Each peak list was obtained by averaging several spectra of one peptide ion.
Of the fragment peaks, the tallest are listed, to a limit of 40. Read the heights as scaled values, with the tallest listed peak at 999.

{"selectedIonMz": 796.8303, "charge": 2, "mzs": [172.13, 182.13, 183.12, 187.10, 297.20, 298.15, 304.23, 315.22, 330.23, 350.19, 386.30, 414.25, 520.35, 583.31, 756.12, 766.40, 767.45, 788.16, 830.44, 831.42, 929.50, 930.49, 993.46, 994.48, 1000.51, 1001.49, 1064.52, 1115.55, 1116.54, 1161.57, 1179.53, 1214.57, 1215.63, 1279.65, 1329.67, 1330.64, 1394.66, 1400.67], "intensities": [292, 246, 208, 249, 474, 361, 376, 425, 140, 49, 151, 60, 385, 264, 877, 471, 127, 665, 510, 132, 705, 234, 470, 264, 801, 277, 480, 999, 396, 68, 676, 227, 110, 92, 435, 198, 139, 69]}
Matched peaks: 304.23 y2 | 520.35 y4 | 830.44 y6 | 993.46 y7 | 1064.52 y8 | 1179.53 y9 | 315.22 b3 | 414.25 b4 | 1161.57 y9-H2O | 182.13 b2-H2O | 297.20 b3-H2O | 583.31 b6-NH3 | 1400.67 b12-H2O | 172.13 a2 | 386.30 a4 | 788.16 precursor-H2O++ | 831.42 y6 iso1 | 994.48 y7 iso1
Likeliest peptide: QADVDAYM(ox)YSEER [confident, 99%]
PTMs: oxidation on M8; Formula: C66H97N17O27S; Intensity explained: 46%

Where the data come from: Sample species: Zea mays. Fragmentation method: HCD. Fragment masses are of low resolution, good to about 0.5 m/z.